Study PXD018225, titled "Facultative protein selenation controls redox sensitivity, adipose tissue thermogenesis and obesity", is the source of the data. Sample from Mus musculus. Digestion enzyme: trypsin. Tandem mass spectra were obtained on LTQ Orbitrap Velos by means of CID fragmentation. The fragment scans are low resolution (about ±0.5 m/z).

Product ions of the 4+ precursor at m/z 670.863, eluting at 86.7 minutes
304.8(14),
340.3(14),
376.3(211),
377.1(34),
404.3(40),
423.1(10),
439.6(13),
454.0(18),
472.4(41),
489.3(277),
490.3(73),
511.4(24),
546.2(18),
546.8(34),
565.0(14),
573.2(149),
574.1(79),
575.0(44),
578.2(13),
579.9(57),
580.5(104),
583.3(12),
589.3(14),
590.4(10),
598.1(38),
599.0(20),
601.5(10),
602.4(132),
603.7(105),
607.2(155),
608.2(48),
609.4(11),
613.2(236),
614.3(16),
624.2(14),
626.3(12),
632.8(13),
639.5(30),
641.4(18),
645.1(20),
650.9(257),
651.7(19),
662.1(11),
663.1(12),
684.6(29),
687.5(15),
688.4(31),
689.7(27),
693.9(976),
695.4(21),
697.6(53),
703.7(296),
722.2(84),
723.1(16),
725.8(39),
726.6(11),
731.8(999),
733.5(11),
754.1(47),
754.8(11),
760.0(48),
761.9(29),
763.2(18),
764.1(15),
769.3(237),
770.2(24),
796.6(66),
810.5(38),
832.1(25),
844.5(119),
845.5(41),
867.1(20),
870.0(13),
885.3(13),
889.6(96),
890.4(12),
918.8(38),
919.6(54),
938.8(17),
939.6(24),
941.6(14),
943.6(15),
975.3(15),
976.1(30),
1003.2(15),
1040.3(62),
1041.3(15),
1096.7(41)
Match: (tmt)-C(nem)DVRDPDMVHNTVLELIK(tmt)
ID confidence: 0.99
Mods: a TMT 6/10/11-plex tag on the N-terminus, N-ethylmaleimide on C1 and a TMT 6/10/11-plex tag on K18
Chemical formula: C111[13C]8H196N28[15N]2O35S2
Monoisotopic mass: 2679.4130 Da
Matched intensity: 50%
Bond coverage: 7 of 17
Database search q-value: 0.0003
Neutral mass: 2679.423 Da
Peak identities:
y1 376.3
y1 isotope 377.1
y2 489.3
y2 isotope 490.3
b2 573.2
y3 602.4
b13³⁺ 613.2
b14³⁺ 650.9
y16³⁺ 703.7
b16³⁺ 731.8
b10²⁺ 761.9
b17³⁺ 769.3
y5 844.5
y5 isotope 845.5
b16²⁺ 1096.7